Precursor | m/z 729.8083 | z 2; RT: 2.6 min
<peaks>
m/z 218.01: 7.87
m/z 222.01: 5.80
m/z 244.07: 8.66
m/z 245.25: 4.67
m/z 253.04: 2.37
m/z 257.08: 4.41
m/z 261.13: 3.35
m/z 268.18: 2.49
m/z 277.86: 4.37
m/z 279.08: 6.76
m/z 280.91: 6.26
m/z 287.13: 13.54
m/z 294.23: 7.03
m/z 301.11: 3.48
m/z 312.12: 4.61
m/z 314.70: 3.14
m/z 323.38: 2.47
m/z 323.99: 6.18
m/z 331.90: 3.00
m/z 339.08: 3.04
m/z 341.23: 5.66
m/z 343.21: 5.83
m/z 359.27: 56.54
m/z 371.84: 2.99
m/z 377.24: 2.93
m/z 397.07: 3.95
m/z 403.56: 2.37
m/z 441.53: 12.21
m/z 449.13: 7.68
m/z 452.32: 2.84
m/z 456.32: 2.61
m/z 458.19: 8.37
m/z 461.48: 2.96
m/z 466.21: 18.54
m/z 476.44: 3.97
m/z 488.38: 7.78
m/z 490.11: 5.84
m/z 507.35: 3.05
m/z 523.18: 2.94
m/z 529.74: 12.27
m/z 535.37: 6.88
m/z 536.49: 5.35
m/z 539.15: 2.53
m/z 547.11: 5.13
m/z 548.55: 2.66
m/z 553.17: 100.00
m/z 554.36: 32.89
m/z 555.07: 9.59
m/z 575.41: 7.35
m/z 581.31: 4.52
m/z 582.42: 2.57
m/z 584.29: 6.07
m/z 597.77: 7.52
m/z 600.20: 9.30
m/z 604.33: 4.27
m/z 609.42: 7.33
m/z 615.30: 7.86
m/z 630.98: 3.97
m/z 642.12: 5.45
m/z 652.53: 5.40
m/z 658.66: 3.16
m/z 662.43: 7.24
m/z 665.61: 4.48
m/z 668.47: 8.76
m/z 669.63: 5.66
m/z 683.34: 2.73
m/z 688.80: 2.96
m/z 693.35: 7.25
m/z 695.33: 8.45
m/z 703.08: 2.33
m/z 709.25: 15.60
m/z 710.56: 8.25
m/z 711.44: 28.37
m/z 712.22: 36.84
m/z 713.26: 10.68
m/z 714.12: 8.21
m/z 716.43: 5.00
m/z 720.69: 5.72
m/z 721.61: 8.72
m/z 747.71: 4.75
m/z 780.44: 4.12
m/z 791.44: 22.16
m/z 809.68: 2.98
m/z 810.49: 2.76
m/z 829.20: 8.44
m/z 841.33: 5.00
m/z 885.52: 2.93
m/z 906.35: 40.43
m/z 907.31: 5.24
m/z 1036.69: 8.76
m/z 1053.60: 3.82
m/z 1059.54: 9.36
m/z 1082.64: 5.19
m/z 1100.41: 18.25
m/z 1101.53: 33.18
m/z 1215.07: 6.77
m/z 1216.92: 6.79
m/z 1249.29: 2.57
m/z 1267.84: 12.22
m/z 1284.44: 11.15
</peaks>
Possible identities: {"RSDSESEDSSGFR": 0.99}
Mods: none | Theoretical neutral mass: 1457.6019 Da | Precursor error: +0.1 ppm | Explained intensity: 33% | Backbone bonds with an ion: 5 of 12 | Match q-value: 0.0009 | From protein: Cylicin-1 (Cylc1, A0A1B0GR13) | Residues: 533-545 | Protein's organism: Mus musculus | Measured neutral mass: 1457.602 Da
What each peak is: y4 at 466.21, y5 at 553.17, y10 at 1100.41, b2 at 244.07, b3 at 359.27, b8 at 906.35, b12 at 1284.44, parent-NH3 2+ at 721.61, y5 M+1 at 554.36, b8 M+1 at 907.31

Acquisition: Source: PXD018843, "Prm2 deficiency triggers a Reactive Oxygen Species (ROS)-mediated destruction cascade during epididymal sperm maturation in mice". Sample organism: Mus musculus. Proteins were cut into peptides with trypsin. Measured on LTQ Orbitrap Elite (CID). Fragment masses are of low resolution, good to about 0.5 m/z.